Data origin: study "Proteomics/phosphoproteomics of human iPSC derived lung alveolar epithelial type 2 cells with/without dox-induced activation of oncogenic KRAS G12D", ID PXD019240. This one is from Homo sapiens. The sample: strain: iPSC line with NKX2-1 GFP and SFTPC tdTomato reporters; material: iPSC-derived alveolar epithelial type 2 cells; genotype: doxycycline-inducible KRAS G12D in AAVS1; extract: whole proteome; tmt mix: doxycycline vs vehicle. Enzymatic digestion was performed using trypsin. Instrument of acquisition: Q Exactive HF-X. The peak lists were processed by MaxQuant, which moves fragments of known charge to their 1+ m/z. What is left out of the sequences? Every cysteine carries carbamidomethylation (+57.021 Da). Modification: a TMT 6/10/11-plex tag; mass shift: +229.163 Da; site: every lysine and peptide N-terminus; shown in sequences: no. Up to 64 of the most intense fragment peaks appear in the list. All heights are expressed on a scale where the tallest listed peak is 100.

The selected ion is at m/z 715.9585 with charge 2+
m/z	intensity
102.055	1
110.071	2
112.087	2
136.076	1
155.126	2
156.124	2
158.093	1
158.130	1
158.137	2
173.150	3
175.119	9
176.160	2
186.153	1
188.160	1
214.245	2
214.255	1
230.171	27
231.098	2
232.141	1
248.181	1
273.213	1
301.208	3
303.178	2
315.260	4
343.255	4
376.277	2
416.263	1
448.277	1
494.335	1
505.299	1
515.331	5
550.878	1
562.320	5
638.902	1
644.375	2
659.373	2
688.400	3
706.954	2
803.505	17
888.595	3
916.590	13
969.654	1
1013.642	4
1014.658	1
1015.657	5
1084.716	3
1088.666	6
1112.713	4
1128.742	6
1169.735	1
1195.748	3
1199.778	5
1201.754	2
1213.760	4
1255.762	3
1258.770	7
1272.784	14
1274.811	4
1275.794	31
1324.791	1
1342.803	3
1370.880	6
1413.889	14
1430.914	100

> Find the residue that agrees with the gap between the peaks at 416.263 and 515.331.
They sit 99.068 apart, and that matches valine (V) (residue mass 99.068).

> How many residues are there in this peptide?
9 residues in total.

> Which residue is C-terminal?
Residue: arginine (R).

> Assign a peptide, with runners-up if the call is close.
ISKEVLAGR, 0.99

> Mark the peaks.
[(175.119, "y1 +R"), (232.141, "y2 +G"), (303.178, "y3 +A"), (416.263, "y4 +L"), (515.331, "y5 +V"), (644.375, "y6 +E"), (1088.666, "y8 +SK"), (343.255, "b1 +I"), (916.590, "b4 +SKE"), (1015.657, "b5 +V"), (1128.742, "b6 +L"), (1199.778, "b7 +A"), (158.093, "y1-NH3"), (315.260, "a1"), (888.595, "a4"), (706.954, "prec-H2O²⁺"), (1430.914, "prec"), (102.055, "immonium E"), (112.087, "immonium R-NH3"), (230.171, "cleaved tag")]